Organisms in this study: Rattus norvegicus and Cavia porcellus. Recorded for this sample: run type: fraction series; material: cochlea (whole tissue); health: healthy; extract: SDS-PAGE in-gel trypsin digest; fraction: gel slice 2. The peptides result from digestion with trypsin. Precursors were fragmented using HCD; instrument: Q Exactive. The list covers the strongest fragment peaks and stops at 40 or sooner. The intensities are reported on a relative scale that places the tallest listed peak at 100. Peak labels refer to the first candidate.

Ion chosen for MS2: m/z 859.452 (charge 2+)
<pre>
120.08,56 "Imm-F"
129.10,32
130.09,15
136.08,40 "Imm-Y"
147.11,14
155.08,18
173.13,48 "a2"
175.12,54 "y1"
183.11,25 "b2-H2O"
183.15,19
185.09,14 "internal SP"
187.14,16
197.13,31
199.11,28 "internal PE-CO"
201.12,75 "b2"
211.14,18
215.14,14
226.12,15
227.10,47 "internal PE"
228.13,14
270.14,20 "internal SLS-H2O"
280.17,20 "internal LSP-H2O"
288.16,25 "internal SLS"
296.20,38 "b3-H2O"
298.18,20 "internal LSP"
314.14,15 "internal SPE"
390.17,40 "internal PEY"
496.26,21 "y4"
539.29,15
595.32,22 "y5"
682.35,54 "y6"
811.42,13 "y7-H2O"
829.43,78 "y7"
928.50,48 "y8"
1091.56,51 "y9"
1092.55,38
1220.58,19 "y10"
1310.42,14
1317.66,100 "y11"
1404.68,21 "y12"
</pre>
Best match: ISLSPEYVFSVSSFR
Match confidence: 99%
Alternatives: -
Formula: C80H120N18O24
Explained intensity: 78%
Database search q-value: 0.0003
From protein: Collagen type VI alpha 3 chain (COL6A3, A0A286XZP1)
Measured neutral mass: 1716.889 Da
Order not shown by the fragments: I1-S2, S12-F14